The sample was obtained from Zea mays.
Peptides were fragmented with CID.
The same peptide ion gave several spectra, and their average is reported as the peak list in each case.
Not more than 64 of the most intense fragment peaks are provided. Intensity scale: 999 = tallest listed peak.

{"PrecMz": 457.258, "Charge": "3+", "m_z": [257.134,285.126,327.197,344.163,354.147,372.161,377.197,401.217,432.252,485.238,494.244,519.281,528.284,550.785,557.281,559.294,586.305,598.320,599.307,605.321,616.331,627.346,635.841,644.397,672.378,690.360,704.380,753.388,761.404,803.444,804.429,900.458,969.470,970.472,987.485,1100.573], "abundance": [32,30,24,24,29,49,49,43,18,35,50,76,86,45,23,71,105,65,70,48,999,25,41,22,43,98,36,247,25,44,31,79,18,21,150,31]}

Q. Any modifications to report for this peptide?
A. No.

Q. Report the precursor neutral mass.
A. The value is 1368.752 Da, the product of (m/z − 1.00728) and 3.

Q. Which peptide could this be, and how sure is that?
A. VVALSFHPSAVSR, 0.99

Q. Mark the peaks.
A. 432.252 y4; 519.281 y5; 616.331 y6; 753.388 y7; 377.197 y7^2+; 900.458 y8; 987.485 y9; 494.244 y9^2+; 1100.573 y10; 550.785 y10^2+; 586.305 y11^2+; 635.841 y12^2+; 598.320 b12^2+; 599.307 y6-NH3; 969.470 y9-H2O; 970.472 y9-NH3; 485.238 y9-H2O^2+; 257.134 int. FH-CO; 285.126 int. FH; 354.147 int. SFH-H2O; 372.161 int. SFH

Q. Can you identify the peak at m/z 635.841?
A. m/z 635.841: y12^2+, the last 12 residues (VALSFHPSAVSR), charge 2+.